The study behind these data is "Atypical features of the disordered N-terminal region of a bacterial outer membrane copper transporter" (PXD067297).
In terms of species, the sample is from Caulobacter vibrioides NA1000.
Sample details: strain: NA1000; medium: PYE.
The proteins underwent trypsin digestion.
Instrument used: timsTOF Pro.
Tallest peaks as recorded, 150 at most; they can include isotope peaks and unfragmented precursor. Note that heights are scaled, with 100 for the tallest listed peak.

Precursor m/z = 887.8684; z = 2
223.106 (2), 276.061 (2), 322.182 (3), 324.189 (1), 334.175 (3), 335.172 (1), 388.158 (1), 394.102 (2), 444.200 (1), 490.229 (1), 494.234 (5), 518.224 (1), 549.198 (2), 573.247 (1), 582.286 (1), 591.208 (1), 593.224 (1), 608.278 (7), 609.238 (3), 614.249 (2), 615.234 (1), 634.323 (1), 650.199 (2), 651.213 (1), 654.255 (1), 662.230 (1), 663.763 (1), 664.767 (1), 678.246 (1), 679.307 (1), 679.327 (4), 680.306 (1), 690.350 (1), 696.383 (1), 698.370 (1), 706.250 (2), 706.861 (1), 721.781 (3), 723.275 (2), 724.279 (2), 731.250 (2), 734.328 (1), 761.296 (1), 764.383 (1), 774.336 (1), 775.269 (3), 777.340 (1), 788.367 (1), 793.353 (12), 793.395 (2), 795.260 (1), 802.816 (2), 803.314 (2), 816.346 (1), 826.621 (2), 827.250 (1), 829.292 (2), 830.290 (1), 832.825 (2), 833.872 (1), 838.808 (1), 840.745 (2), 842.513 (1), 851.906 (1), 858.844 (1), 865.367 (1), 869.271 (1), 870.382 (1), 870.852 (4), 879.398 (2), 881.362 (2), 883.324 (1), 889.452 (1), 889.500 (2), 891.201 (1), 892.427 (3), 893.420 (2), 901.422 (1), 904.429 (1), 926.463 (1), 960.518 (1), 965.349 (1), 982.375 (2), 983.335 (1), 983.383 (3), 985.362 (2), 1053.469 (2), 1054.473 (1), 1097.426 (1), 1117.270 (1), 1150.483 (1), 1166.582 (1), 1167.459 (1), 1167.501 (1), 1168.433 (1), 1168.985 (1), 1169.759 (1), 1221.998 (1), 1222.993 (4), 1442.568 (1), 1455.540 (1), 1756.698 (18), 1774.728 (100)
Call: LGYDC(cam)NC(cam)VNANGDFR [almost certain, 99%]
Modified residues: carbamidomethylation on C5 and carbamidomethylation on C7; Formula: C72H107N23O26S2; Monoisotopic mass: 1773.7199 Da; Explained intensity: 55%; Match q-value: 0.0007; Protein's organism: Caulobacter vibrioides; Residues whose order the peaks leave open: L1-G2, G12-D13, F14-R15
Assignments: 322.182 = y2; 334.175 = b3; 494.234 = y4; 518.224 = y9-NH3^2+; 608.278 = y5; 609.238 = b5; 663.763 = y11^2+; 679.327 = y6; 706.250 = b6-NH3; 723.275 = b6; 724.279 = b6 M+1; 793.353 = y7; 802.816 = y13^2+; 803.314 = y13^2+ M+1; 883.324 = b7; 892.427 = y8; 965.349 = b8-NH3; 982.375 = b8; 1167.459 = b10; 1774.728 = precursor